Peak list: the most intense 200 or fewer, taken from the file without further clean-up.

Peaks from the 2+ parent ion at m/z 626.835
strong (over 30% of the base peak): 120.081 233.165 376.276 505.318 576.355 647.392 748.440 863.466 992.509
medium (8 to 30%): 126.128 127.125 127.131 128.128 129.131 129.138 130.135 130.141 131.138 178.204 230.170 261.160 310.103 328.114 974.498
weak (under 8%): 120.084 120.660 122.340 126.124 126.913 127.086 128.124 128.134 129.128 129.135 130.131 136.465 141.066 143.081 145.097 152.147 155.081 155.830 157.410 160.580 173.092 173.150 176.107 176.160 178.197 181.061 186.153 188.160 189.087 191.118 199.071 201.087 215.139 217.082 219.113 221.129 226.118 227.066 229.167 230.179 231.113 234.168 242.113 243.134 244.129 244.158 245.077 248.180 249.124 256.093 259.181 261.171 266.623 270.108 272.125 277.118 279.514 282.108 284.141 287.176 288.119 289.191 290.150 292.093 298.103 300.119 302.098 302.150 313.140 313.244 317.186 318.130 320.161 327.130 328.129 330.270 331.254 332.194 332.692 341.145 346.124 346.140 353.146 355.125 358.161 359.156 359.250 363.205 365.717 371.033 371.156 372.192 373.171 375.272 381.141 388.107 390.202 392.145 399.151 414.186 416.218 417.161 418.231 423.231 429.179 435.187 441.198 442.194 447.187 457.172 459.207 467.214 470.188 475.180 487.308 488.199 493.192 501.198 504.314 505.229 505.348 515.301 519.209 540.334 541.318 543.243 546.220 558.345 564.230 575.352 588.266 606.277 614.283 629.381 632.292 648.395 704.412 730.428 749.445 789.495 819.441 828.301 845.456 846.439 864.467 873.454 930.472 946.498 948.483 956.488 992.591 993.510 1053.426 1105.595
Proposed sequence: FIEDTAAEK[+229.1629]
Probability correct: 99%
Also possible: none
Theoretical neutral mass: 1251.6550 Da; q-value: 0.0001; Protein: Aminoacylase-1 (Acy1, Q99JW2); Position in protein: 210-218; Protein's organism: Mus musculus; Measured neutral mass: 1251.655 Da; Order not fixed by the main ion series: none
Annotated peaks: 120.08 immonium F | 126.12 tag reporter | 126.13 tag reporter | 127.13 tag reporter | 127.13 tag reporter | 128.12 tag reporter | 128.13 tag reporter | 128.13 tag reporter | 129.13 tag reporter | 129.13 tag reporter | 129.14 tag reporter | 129.14 tag reporter | 130.13 tag reporter | 130.14 tag reporter | 130.14 tag reporter | 131.14 tag reporter | 143.08 internal-AA | 145.10 internal-TA-CO | 155.08 internal-TA-H2O | 173.09 internal-TA | 189.09 internal-DT-CO | 199.07 internal-DT-H2O | 201.09 internal-AE | 215.14 internal-IE-CO | 217.08 internal-DT | 226.12 internal-TAA-H2O | 227.07 internal-ED-H2O | 230.17 tag ion | 233.17 a2 | 234.17 a2 isotope | 243.13 internal-IE | 244.13 internal-TAA | 245.08 internal-ED | 261.16 b2 | 270.11 internal-DTA-H2O | 272.13 internal-AAE | 288.12 internal-DTA | 328.11 internal-EDT-H2O | 346.12 internal-EDT | 358.16 internal-IED | 359.16 internal-DTAA | 359.25 y1-NH3 | 365.72 y5-H2O++ | 372.19 b3-H2O | 373.17 internal-TAAE | 376.28 y1 | 390.20 b3 | 417.16 internal-EDTA | 423.23 y6-H2O++ | 459.21 internal-IEDT | 487.31 y2-H2O | 505.23 b4 | 505.32 y2 | 558.35 y3-H2O | 576.36 y3 | 588.27 b5-H2O | 606.28 b5 | 629.38 y4-H2O | 647.39 y4 | 648.40 y4 isotope | 730.43 y5-H2O | 748.44 y5 | 749.45 y5 isotope | 845.46 y6-H2O | 846.44 y6-NH3 | 863.47 y6 | 864.47 y6 isotope | 974.50 y7-H2O | 992.51 y7 | 993.51 y7 isotope | 1105.60 y8

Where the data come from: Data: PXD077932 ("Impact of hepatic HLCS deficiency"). organism=Mus musculus. Experimental condition: run type: fraction series; material: liver; genotype: Hlcs floxed; time: 24 h fasted; tmt mix: eGFP-injected control and iCre-injected Hlcs liver knockout; fraction: 10. The protein sample was treated with trypsin for digestion. Which instrument and fragmentation? Orbitrap Fusion Lumos and HCD.